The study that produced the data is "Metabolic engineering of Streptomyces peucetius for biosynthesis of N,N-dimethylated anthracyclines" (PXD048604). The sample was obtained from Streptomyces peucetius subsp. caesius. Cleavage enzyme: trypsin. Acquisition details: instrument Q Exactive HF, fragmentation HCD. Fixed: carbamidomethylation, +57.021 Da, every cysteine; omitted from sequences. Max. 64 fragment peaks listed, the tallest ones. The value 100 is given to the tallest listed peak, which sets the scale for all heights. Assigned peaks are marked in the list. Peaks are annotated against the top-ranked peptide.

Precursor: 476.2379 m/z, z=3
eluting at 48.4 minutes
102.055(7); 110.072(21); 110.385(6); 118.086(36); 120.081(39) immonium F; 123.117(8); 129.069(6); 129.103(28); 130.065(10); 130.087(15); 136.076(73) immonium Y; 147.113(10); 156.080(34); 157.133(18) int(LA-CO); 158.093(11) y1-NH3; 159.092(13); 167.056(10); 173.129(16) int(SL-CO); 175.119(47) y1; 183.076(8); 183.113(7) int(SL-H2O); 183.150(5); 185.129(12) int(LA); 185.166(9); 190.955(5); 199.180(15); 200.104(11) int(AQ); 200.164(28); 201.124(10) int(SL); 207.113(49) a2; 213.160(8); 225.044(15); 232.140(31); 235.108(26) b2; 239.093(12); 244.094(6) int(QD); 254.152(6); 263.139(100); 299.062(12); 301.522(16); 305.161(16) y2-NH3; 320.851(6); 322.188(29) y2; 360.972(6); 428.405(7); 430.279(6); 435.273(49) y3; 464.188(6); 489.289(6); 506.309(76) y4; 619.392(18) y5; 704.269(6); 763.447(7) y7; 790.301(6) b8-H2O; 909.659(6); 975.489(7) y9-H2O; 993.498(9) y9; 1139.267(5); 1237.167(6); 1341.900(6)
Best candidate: AYAQDDGSLAIFR
ID confidence: 0.99
Chemical formula: C63H95N17O21 | Calculated mass: 1425.6888 Da | Mass error: +2.1 ppm | Explained intensity: 50% | Cleavages seen: 8 of 12 | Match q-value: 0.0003 | Residues whose order the peaks leave open: A1-Y2, A3-Q4, G7-S8